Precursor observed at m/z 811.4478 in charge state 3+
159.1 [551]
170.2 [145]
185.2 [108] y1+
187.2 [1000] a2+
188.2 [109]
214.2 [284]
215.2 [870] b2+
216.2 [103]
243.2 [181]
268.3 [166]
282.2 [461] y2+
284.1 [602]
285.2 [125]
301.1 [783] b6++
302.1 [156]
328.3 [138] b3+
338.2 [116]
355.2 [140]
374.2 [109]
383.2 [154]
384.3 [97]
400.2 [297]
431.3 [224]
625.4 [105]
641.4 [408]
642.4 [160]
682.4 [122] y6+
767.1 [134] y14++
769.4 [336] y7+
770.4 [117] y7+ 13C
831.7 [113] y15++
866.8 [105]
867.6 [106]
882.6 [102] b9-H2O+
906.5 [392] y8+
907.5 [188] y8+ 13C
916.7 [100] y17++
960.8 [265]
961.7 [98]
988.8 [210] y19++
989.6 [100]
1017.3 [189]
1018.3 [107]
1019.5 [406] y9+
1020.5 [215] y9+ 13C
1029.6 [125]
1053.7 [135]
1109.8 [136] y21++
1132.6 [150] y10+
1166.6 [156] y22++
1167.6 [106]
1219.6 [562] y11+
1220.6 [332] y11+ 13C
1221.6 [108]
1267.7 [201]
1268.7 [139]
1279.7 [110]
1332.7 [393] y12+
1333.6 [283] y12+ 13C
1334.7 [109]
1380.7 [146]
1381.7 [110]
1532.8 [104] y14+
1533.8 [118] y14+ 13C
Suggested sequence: TLLEGSGLESIISIIHSSLAEPR(+10.01)
Assignment confidence: 99%
Lower-ranked matches: none
Mods: a heavy SILAC label on R23
Precursor error: +0.7 ppm
Intensity explained: 55%
Backbone bonds with an ion: 16 of 22
Organism: Homo sapiens
Precursor neutral mass: 2431.322 Da

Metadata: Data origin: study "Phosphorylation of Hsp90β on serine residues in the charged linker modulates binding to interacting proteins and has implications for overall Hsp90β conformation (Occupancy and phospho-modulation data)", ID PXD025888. The sample comes from Homo sapiens. Mass spectrometer: Orbitrap Fusion. Fragment masses are of low resolution, good to about 0.5 m/z.